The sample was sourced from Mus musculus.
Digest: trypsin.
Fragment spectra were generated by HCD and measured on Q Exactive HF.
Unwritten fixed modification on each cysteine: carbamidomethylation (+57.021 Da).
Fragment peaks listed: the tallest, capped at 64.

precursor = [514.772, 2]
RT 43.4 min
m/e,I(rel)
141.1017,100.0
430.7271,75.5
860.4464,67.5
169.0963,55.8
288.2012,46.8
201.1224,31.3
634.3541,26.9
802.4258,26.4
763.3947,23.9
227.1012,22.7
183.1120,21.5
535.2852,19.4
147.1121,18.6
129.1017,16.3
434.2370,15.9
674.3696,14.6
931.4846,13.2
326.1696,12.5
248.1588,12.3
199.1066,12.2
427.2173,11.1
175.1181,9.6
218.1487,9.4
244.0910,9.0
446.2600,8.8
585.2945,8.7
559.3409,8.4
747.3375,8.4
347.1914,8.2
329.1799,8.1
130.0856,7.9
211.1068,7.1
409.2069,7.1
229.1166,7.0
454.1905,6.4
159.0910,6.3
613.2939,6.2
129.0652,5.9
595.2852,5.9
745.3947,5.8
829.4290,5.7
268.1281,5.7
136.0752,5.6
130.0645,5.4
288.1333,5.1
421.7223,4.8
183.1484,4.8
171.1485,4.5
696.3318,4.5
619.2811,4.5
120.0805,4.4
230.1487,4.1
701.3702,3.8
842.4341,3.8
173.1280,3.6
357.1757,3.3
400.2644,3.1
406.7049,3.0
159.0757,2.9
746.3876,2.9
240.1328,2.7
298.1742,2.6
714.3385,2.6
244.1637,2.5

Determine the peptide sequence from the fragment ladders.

Since the precursor at m/z 514.772 has charge 2+, its neutral mass is 1027.529 Da.

y series (read from the C-terminus; start 19.018, water plus a proton):
y1 147.1121: +128.0943 = K
y2 248.1588: +101.0467 = T
y3 434.2370: +186.0782 = W
y4 535.2852: +101.0482 = T
y5 634.3541: +99.0689 = V
y6 763.3947: +129.0406 = E
y7 860.4464: +97.0517 = P
y8 931.4846: +71.0382 = A
The gap from the last y ion to the whole peptide (MH+) is 97.05, which corresponds to P

Match = PAPEVTWTK, mass (calc.) = 1027.534 Da.

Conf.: almost certain, 99%
Annotation: 147.1121 y_1, 248.1588 y_2, 434.2370 y_3, 535.2852 y_4, 634.3541 y_5, 763.3947 y_6, 860.4464 y_7, 430.7271 y_7^2+, 931.4846 y_8, 169.0963 b_2, 129.1017 y_1-18, 130.0856 y_1-17, 230.1487 y_2-18, 842.4341 y_7-18, 421.7223 y_7-18^2+, 141.1017 a_2, 173.1280 int. VT-28, 183.1120 int. VT-18, 199.1066 int. PE-28, 201.1224 int. VT, 211.1068 int. EV-18, 227.1012 int. PE, 229.1166 int. EV, 288.1333 int. TW, 326.1696 int. PEV, 427.2173 int. PEVT, 613.2939 int. PEVTW, 714.3385 int. PEVTWT, 159.0910 Imm-W